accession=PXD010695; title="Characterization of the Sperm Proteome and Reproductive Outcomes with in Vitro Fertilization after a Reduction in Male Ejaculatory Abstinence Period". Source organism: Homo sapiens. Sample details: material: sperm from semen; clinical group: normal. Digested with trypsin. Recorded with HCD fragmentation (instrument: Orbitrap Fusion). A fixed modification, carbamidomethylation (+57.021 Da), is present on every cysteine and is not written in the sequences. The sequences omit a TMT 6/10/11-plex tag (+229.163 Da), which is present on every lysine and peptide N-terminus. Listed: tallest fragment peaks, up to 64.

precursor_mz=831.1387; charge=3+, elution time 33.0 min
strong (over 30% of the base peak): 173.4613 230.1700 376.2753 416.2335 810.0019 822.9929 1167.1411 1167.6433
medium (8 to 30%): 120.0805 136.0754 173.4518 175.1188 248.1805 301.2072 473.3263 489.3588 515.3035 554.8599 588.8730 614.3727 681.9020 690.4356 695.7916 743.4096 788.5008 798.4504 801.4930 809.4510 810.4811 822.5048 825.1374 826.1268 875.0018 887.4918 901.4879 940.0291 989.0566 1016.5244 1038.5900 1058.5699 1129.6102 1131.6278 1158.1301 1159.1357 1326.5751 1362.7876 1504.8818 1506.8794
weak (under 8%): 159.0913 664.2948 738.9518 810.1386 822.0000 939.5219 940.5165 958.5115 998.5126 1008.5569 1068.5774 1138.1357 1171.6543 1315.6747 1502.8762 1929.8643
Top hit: ADVVESWIGEKENSLK
Probability correct: 99%
Theoretical neutral mass: 2490.3938 Da; Precursor error: +0.2 ppm; Backbone bonds with an ion: 12 of 15; Protein's organism: Homo sapiens; Neutral mass: 2490.394 Da
Ions assigned: 159.0913 [imm W], 230.1700 [whole tag], 301.2072 [b1], 376.2753 [y1], 416.2335 [b2], 489.3588 [y2], 515.3035 [b3], 588.8730 [y6^2+], 614.3727 [b4], 681.9020 [y8^2+], 690.4356 [y4], 743.4096 [b5], 825.1374 [parent-H2O^3+], 875.0018 [y11^2+], 901.4879 [b12^2+], 939.5219 [y12^2+], 940.0291 [y12^2+ isotope], 958.5115 [b13^2+], 989.0566 [y13^2+], 998.5126 [b7-H2O], 1016.5244 [b7], 1038.5900 [y14^2+], 1058.5699 [b15^2+], 1129.6102 [b8], 1315.6747 [b10], 1362.7876 [y8]